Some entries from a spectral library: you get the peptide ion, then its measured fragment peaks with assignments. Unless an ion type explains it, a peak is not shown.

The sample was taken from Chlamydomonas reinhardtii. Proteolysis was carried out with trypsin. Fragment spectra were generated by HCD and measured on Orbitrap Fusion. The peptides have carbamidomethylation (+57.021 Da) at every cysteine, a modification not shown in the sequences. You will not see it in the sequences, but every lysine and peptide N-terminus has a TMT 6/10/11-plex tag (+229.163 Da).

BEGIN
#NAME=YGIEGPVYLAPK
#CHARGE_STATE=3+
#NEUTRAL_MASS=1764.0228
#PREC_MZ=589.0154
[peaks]
[136.076,18.5][immonium Y] [230.171,4.6][whole tag] [237.168,7.4][y2++] [376.276,9.9][y1] [473.329,100.0][y2] [544.368,2.0][y3]
[692.380,1.1][b4] [945.526,5.0][b7] [1108.589,2.0][b8]
END
Certainty: 0.99